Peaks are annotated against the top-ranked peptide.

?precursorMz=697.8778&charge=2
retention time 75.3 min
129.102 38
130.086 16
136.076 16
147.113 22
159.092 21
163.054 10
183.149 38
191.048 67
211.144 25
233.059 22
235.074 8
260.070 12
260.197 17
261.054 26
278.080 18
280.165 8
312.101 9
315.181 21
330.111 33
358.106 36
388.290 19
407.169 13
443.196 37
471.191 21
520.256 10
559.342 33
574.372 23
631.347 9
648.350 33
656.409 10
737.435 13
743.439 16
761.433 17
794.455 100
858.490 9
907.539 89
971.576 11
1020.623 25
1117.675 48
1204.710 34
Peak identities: 147.113 (y1); 260.197 (y2); 388.290 (y3); 574.372 (y4); 737.435 (y5); 794.455 (y6); 907.539 (y7); 1020.623 (y8); 1117.675 (y9); 559.342 (y9^2+); 1204.710 (y10); 191.048 (b1); 278.080 (b2); 129.102 (y1-H2O); 130.086 (y1-NH3); 260.070 (b2-H2O); 163.054 (a1); 183.149 (int PI-CO); 211.144 (int PI); 315.181 (int WK); 407.169 (int GYW); 520.256 (int LGYW); 136.076 (Y immonium); 159.092 (W immonium)
Best match: (carb)-M(ox)SPILGYWKIK - 90%
Modified residues: carbamylation on the N-terminus and oxidation on M1
Chemical formula: C66H103N15O16S
Precursor mass error: -1.3 ppm
Share of listed intensity explained: 70%
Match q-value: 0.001
Species: Schistosoma japonicum
Residues whose order the peaks leave open: none

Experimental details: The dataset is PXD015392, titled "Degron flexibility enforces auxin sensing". Species: Arabidopsis thaliana. Protease for the digest: trypsin. Analysis was carried out on Q Exactive Plus.